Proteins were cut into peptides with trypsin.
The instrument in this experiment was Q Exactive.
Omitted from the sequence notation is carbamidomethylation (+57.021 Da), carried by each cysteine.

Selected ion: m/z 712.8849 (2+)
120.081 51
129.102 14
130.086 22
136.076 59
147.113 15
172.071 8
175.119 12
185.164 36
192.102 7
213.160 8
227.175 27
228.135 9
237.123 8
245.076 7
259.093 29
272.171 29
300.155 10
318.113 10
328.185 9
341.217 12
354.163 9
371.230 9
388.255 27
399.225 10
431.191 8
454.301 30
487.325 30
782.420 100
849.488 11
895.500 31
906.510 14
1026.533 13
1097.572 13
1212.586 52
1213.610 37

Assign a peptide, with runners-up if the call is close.
VLDAMLPFYLSR (confident)

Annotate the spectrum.
175.119 [y1], 782.420 [y6], 895.500 [y7], 1026.533 [y8], 1097.572 [y9], 1212.586 [y10], 213.160 [b2], 328.185 [b3], 399.225 [b4], 185.164 [a2], 371.230 [a4], 300.155 [internal-LDA], 318.113 [internal-DAM], 431.191 [internal-LDAM], 120.081 [imm F], 136.076 [imm Y]

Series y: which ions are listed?
y1, y6, y7, y8, y9 and y10.

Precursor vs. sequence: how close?
The m/z should be 712.8840 in theory, so the error is +1.3 ppm.

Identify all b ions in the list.
b2, b3 and b4.